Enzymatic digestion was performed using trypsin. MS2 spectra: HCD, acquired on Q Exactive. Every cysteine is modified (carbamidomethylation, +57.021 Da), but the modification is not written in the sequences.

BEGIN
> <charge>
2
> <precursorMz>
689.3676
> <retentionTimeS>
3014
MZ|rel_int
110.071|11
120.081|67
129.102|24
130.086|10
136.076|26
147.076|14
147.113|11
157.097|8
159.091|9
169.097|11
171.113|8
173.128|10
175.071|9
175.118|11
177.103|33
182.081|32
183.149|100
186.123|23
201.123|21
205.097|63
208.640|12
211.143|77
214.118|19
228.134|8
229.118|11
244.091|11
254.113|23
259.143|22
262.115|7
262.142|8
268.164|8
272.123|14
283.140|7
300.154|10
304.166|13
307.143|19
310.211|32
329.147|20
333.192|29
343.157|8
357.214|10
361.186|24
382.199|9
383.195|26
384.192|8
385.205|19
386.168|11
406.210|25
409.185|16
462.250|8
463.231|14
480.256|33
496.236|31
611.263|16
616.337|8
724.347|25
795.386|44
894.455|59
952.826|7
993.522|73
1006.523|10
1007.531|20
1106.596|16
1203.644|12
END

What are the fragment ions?
y1 at 147.113 | y2 at 262.142 | y4 at 496.236 | y5 at 611.263 | y6 at 724.347 | y7 at 795.386 | y8 at 894.455 | y9 at 993.522 | y10 at 1106.596 | y11 at 1203.644 | b2 at 175.071 | b3 at 272.123 | b4 at 385.205 | y1-H2O at 129.102 | y1-NH3 at 130.086 | b3-H2O at 254.113 | a2 at 147.076 | a4 at 357.214 | internal-ALD at 300.154 | internal-PIV at 310.211 | Y immonium at 136.076

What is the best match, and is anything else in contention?
SSPIVVALDYADK (confidence 99%)